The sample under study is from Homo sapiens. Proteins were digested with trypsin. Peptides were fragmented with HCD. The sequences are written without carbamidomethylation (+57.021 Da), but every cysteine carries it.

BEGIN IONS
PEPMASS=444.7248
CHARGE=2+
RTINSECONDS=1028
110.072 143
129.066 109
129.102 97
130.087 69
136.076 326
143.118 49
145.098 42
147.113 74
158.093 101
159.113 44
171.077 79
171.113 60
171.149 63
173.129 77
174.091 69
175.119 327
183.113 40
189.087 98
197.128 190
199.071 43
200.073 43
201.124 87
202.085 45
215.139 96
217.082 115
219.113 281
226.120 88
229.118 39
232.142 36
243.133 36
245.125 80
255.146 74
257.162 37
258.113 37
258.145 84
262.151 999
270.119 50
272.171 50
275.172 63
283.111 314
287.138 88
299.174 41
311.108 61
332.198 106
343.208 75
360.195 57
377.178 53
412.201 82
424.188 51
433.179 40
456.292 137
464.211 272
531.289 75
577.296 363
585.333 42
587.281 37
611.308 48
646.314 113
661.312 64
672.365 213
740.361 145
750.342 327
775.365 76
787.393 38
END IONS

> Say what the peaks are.
  175.119 y1+ +R
  272.171 y2+ +P
  343.208 y3+ +A
  456.292 y4+ +L
  585.333 y5+ +E
  672.365 y6+ +S
  787.393 y7+ +D
  217.082 b2+ +TD
  158.093 y1-NH3+
  255.146 y2-NH3+
  199.071 b2-H2O+
  189.087 a2+

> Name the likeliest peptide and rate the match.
{"TDSELAPR": "99%"}

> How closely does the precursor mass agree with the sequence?
The error is +0.2 ppm relative to the theoretical m/z of 444.7247.